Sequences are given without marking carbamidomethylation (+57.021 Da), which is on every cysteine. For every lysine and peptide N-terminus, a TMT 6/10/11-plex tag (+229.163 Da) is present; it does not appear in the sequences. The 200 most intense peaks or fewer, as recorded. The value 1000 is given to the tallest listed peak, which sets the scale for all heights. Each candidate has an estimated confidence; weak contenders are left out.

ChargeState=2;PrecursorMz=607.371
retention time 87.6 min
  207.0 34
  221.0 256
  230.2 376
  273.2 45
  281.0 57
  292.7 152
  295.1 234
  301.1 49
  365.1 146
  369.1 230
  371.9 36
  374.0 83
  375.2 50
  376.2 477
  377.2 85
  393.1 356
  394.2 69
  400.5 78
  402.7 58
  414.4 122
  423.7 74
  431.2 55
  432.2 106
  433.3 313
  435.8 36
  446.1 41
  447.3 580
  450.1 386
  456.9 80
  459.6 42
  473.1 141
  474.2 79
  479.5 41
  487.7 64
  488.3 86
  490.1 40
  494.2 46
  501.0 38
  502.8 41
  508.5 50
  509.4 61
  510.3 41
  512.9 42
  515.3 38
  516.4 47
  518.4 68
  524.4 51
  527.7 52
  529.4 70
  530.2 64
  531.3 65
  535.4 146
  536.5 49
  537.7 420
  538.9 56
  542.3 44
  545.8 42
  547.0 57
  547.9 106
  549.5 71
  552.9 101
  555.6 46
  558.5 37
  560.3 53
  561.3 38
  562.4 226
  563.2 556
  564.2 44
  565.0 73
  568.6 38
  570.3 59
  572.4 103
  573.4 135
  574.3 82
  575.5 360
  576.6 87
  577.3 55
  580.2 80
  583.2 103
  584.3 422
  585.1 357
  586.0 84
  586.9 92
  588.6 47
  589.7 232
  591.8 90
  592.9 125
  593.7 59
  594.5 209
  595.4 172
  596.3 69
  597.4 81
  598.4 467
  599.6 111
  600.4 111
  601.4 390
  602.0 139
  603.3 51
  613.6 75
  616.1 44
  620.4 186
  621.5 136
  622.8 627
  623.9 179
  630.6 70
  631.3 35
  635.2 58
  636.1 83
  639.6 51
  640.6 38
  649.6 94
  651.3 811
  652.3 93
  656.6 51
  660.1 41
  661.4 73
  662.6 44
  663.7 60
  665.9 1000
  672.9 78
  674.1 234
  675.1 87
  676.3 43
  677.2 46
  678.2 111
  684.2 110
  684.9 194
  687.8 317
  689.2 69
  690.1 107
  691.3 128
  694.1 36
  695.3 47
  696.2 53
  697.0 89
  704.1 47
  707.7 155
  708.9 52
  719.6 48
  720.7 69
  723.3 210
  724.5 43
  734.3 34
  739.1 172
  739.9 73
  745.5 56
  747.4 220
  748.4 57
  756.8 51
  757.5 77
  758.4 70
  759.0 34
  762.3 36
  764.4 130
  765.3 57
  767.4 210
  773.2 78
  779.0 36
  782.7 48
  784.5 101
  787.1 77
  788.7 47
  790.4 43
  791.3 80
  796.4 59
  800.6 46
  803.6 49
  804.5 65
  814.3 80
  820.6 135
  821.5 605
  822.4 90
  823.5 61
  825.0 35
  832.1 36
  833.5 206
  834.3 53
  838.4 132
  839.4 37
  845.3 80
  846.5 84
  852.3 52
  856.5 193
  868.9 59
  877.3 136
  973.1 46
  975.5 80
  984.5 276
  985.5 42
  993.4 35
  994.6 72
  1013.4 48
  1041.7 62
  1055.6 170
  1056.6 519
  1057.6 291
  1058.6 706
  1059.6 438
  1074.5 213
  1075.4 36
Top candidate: YGIGFAK
ID confidence: 99%
Chemical formula: C53[13C]8H94N10[15N]2O13; Calculated mass: 1212.7272 Da; Backbone bonds with an ion: 5 of 6; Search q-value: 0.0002; Protein match: Protein Wnt-7a (WNT7A, O00755); Residues: 158-164; Species: Homo sapiens; Neutral mass: 1212.727 Da
Labelled peaks: {"365.1": "a1", "376.2": "y1", "377.2": "y1+i", "393.1": "b1", "394.2": "b1+i", "432.2": "b2-H2O", "447.3": "y2", "450.1": "b2", "535.4": "a3", "563.2": "b3", "564.2": "b3+i", "598.4": "parent-H2O(2+)", "651.3": "y4", "652.3": "y4+i", "747.4": "y5-NH3", "748.4": "y5-NH3+i", "764.4": "y5", "765.3": "y5+i", "767.4": "b5", "821.5": "y6", "822.4": "y6+i", "838.4": "b6", "839.4": "b6+i"}

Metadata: The specimen is from Homo sapiens. Protein cleavage by trypsin. Setup: Orbitrap Fusion, CID. Fragment tolerance: 0.5 m/z.